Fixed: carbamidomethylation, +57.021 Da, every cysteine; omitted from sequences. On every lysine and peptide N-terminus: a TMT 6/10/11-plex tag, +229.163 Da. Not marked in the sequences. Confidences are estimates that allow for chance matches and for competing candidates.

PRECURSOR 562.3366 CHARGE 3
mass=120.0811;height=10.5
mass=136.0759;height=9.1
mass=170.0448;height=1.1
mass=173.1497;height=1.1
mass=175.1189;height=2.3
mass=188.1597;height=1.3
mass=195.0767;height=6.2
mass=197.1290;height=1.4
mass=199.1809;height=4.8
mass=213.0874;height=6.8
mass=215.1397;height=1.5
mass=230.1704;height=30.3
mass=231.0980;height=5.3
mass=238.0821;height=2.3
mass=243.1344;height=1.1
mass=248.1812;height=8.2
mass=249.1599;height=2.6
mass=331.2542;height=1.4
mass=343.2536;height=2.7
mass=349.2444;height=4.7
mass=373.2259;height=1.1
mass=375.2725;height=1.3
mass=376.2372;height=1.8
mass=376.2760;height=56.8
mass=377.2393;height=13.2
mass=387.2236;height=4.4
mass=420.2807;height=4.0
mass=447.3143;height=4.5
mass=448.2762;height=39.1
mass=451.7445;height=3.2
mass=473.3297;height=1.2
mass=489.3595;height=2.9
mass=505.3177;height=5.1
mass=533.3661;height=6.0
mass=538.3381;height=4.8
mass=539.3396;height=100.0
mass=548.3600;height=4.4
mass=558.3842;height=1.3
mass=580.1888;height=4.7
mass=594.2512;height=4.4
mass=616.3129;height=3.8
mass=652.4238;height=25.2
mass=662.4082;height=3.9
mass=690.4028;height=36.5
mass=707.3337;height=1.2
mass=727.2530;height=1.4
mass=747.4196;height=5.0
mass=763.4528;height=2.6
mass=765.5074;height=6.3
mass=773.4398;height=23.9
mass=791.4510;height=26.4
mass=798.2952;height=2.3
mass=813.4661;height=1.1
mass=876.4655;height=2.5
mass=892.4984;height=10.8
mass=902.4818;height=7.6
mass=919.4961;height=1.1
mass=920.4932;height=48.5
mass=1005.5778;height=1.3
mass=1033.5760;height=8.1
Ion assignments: 376.2760 [y1 +K], 539.3396 [y2 +Y], 652.4238 [y3 +I], 765.5074 [y4 +L], 377.2393 [b1 +F], 448.2762 [b2 +A], 690.4028 [b4 +IE], 791.4510 [b5 +T], 920.4932 [b6 +E], 1033.5760 [b7 +L], 773.4398 [b5-H2O], 902.4818 [b6-H2O], 349.2444 [a1], 420.2807 [a2], 533.3661 [a3], 662.4082 [a4], 763.4528 [a5], 892.4984 [a6], 1005.5778 [a7], 213.0874 [internal ET-H2O], 215.1397 [internal IE-CO], 231.0980 [internal ET], 243.1344 [internal IE], 120.0811 [imm. F], 136.0759 [imm. Y], 230.1704 [intact tag]
Hits:
1. FAIETELIYK 99%
Modified residues: only the fixed ones; Chemical formula: C75[13C]8H131N13[15N]2O21; Theoretical neutral mass: 1683.9853 Da; Matched intensity: 83%; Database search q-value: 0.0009; Protein match: ATPase MORC2 (MORC2, Q9Y6X9); Protein's organism: Homo sapiens; Order not shown by the fragments: I3-E4

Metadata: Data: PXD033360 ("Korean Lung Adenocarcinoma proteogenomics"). The sample material stems from Homo sapiens. Recorded for this sample: material: lung tissue; clinical group: never-smoker lung adenocarcinoma without EGFR or ALK alteration; extract: tryptic peptides, high-pH reversed-phase fraction, global proteome; fraction: 8. Protein cleavage by trypsin. The fragmentation method was HCD, and the measurements were made on Q Exactive.